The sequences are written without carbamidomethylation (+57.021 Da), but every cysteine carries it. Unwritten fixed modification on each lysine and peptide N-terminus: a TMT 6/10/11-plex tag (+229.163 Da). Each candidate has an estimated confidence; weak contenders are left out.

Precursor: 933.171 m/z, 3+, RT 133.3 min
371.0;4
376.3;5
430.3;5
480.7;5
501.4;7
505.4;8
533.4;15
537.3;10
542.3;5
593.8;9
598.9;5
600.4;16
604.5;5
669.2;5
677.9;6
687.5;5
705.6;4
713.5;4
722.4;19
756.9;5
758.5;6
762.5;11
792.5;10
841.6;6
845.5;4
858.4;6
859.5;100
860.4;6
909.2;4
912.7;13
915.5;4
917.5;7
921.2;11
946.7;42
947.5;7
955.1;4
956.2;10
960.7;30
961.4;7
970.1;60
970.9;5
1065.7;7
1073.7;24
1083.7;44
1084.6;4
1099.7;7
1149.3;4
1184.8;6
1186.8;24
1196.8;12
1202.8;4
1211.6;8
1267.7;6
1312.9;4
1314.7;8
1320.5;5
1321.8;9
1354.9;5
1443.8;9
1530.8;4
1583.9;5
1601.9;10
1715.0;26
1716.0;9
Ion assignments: 376.3 is y1, 430.3 is b2, 501.4 is b3, 505.4 is y2, 537.3 is b9^2, 542.3 is y8^2, 593.8 is b10^2, 598.9 is y9^2, 600.4 is b4, 604.5 is y3, 677.9 is y11^2, 705.6 is y4, 713.5 is b12-H2O^2, 722.4 is b12^2, 756.9 is b13-H2O^2, 758.5 is b6, 762.5 is y5, 792.5 is b14-H2O^2, 841.6 is y6-H2O, 845.5 is b7, 859.5 is y6, 860.4 is y6+i, 917.5 is b16-H2O^2, 946.7 is y7, 947.5 is y7+i, 960.7 is b8, 970.1 is b17^2, 1065.7 is y8-H2O, 1073.7 is b9, 1083.7 is y8, 1084.6 is y8+i, 1099.7 is y19^2, 1149.3 is y20^2, 1184.8 is y21^2, 1186.8 is b10, 1196.8 is y9, 1202.8 is b22-H2O^2, 1267.7 is y10, 1314.7 is b11, 1354.9 is y11, 1443.8 is b12, 1530.8 is b13, 1583.9 is b14-H2O, 1601.9 is b14, 1715.0 is b15, 1716.0 is b15+i
Proposed sequence: EAAVSASDILQESAIHSPGTVEK
Confidence: firm
Modified residues: only the fixed ones | Elemental formula: C115[13C]8H203N29[15N]2O42 | Calculated mass: 2796.4911 Da | Intensity explained: 83% | Backbone bonds with an ion: 20 of 22 | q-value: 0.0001 | Source protein: Protein CUSTOS (CUSTOS, Q96C57) | Protein positions: 163-185 | Stretches of unproven order: E1-A2, S5-A6

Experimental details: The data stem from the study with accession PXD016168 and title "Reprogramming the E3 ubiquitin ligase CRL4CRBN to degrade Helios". In terms of species, the sample is from Homo sapiens. Conditions of this sample: run type: fraction series; strain: Jurkat; material: cells; health: T-cell acute lymphoblastic leukemia cell line; time: 4 hours; tmt channels: vehicle (DMSO) x3, ALV1 1 µM, ALV2 1 µM; fraction: 21. The proteins underwent trypsin digestion. The instrument was Orbitrap Fusion Lumos, and the fragmentation method was CID. MS2 resolution: low (0.5 m/z tolerance).